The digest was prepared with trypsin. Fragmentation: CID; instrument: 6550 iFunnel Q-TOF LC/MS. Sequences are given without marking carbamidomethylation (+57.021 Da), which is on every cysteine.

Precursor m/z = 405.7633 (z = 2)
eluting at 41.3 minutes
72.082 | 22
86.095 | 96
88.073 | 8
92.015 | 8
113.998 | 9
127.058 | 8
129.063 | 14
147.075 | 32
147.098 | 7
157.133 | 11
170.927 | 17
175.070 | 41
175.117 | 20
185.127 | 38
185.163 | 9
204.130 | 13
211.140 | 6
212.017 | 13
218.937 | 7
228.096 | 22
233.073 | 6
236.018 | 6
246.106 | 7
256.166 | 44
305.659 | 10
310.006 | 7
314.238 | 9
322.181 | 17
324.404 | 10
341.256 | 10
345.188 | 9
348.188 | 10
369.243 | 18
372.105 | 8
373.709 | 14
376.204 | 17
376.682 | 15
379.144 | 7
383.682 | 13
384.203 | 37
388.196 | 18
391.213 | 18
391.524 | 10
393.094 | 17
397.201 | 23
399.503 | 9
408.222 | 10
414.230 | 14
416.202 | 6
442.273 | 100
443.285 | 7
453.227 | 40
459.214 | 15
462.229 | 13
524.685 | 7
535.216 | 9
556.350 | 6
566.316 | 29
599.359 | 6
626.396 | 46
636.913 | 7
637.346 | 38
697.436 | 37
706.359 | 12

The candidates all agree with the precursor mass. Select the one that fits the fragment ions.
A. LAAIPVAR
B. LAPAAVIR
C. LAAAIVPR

A, peptide LAAIPVAR. Matches among the b and y ions: 7 for A, 4 for B and 5 for C.

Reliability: very high
Annotated peaks: 72.082 -> V immonium, 86.095 -> L/I immonium, 157.133 -> a2+, 175.117 -> y1+, 185.127 -> b2+, 256.166 -> b3+, 341.256 -> a4+, 369.243 -> b4+, 442.273 -> y4+, 626.396 -> y6+, 697.436 -> y7+